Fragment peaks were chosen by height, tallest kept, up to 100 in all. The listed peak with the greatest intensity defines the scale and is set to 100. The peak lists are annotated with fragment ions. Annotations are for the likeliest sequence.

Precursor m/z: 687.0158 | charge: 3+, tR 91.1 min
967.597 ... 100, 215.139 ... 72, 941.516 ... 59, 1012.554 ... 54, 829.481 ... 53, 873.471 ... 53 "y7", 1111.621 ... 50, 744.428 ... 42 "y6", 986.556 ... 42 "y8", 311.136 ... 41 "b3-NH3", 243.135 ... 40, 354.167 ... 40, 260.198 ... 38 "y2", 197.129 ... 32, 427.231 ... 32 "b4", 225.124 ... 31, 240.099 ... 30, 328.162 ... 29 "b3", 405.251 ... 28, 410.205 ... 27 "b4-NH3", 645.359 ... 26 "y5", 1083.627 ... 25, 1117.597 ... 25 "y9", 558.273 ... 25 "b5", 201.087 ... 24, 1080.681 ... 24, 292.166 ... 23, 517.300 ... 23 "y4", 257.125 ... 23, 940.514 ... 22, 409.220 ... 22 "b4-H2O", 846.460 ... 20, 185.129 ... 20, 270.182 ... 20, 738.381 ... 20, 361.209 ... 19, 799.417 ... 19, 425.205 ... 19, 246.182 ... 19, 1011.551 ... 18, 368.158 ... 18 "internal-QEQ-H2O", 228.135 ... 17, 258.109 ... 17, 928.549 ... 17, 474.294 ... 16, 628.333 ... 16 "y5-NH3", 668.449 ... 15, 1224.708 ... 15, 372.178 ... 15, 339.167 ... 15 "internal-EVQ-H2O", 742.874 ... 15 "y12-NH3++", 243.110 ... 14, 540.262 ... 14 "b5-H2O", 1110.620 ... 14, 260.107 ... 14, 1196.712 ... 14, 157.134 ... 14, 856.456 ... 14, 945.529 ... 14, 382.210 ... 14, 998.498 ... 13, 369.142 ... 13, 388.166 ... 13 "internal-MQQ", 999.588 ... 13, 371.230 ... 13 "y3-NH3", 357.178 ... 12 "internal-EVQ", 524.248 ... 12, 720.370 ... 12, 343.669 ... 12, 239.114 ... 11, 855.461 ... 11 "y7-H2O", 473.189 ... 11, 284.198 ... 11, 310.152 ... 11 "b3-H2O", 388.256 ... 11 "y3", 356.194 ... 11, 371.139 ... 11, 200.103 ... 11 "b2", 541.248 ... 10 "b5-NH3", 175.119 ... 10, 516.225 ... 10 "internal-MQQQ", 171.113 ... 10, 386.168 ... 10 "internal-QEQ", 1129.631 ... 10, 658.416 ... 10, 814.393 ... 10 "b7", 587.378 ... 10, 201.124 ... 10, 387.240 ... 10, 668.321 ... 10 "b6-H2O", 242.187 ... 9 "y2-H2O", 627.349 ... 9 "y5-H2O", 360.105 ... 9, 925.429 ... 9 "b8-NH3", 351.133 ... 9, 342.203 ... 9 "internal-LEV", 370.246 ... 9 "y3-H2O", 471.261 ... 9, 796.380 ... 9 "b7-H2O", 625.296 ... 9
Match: QAQVMQQQMLEVQEQLK
Chance of being right: 99%
Modified residues: none; Calculated mass: 2058.0238 Da; Precursor mass error: +0.9 ppm; Matched intensity: 34%; Backbone bonds with an ion: 13 of 16; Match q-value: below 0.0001; Source protein: Nucleoid-associated protein HMPREF0397_1747 (HMPREF0397_1747, D5REW2); Protein positions: 21-37; Species: Fusobacterium nucleatum; Measured neutral mass: 2058.026 Da; Order taken from the database: Q1-A2, L16-K17

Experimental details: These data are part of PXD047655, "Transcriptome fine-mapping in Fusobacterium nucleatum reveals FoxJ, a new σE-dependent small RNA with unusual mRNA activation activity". Taxonomy: Fusobacterium nucleatum subsp. nucleatum ATCC 23726. Gel band excision with in-gel trypsin digestion, or reduction/alkylation, acetone precipitation, Lys-C/trypsin digestion of total protein; nanoLC-MS/MS on Orbitrap Fusion ETD with EASY-nLC 1000; MaxQuant label-free quantification. The protease here was trypsin. Acquisition details: instrument Orbitrap Fusion, fragmentation HCD.